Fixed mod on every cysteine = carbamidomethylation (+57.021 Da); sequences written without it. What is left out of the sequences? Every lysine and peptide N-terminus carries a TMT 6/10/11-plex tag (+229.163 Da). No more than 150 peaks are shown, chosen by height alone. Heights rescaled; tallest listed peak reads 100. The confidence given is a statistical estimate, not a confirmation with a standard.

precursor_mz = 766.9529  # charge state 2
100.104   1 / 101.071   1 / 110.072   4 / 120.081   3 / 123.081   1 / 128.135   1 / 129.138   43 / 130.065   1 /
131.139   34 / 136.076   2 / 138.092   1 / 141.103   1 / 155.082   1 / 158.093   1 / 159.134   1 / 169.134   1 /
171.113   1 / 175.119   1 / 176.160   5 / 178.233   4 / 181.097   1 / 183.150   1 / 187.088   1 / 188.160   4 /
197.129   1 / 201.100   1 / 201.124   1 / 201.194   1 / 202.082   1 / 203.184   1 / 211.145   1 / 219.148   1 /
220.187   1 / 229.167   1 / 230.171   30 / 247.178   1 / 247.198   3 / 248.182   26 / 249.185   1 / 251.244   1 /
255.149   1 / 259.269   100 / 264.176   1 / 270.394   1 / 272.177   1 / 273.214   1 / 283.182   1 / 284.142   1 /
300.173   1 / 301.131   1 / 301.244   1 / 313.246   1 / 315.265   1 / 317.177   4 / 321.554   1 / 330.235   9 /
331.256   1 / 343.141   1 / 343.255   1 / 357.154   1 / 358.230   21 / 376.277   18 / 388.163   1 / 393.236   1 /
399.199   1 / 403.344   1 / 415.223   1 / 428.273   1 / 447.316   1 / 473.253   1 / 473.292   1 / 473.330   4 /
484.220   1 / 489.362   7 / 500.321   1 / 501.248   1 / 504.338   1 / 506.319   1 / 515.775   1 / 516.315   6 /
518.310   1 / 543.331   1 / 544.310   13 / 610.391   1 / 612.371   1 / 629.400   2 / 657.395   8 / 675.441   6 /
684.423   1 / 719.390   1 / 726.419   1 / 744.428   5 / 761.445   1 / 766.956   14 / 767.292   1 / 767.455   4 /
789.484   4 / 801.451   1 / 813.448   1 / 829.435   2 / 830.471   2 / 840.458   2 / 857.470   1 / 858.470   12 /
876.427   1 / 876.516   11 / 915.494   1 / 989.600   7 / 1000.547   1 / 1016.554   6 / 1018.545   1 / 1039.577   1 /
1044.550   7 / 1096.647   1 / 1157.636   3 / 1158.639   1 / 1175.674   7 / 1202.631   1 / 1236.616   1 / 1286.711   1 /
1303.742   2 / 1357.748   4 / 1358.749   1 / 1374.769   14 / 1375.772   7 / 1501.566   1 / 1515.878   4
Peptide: QWLSNWLK [secure]
Chemical formula: C68[13C]8H115N15[15N]2O16
Mass error: -0.3 ppm
Intensity explained: 55%
Bonds covered: 7 of 7
Stretches of unproven order: none
Peak identities:
ion	m/z
immonium Q	101.071
tag reporter	128.135
tag reporter	129.138
tag reporter	131.139
cleaved tag	230.171
a_1	330.235
b_1	358.230
y_1	376.277
internal SNW	388.163
y_2	489.362
internal WLSN	501.248
a_2	516.315
b_2	544.310
a_3	629.400
b_3	657.395
y_3	675.441
b_4-18	726.419
b_4	744.428
p^2	766.956
p^2 13C	767.455
y_4	789.484
a_5	830.471
b_5-18	840.458
b_5	858.470
y_5	876.516
y_6	989.600
a_6	1016.554
b_6	1044.550
b_7	1157.636
b_7 13C	1158.639
y_7	1175.674

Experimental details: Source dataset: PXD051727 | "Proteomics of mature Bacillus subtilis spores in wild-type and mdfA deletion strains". In terms of species, the sample is from Bacillus subtilis PY79. The sample was digested using trypsin. Mass spectrometer used: Orbitrap Fusion.